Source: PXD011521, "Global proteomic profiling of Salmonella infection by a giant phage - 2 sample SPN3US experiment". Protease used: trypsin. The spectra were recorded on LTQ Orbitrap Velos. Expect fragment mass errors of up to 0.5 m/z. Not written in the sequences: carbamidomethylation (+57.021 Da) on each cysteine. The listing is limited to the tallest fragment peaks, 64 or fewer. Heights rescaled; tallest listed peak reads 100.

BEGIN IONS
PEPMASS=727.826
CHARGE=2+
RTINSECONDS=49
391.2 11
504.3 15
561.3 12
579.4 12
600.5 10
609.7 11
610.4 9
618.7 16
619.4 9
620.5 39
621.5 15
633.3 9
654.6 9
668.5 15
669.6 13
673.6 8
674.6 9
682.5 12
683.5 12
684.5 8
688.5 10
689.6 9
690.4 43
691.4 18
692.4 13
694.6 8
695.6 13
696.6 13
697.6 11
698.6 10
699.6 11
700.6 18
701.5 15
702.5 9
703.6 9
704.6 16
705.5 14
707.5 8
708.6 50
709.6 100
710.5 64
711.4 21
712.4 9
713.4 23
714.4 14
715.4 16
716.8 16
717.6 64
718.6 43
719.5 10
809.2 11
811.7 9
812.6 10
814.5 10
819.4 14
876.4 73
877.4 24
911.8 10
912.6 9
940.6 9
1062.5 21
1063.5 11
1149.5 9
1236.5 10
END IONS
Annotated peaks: 391.2: y3 +ESR, 504.3: y4 +I, 633.3: y5 +E, 690.4: y6 +G, 819.4: y7 +E, 876.4: y8 +G, 1062.5: y9 +W, 1149.5: y10 +S, 1236.5: y11 +S, 654.6: y12(2+) +A, 579.4: b5, 561.3: b5-H2O, 691.4: y6 isotope, 877.4: y8 isotope, 1063.5: y9 isotope
Peptide matches:
1. FASSWGEGEIESR (0.99)
Mods: none
Monoisotopic mass: 1453.6474 Da
Bond coverage: 10 of 12
Neutral mass: 1453.637 Da
Order not fixed by the main ion series: E11-R13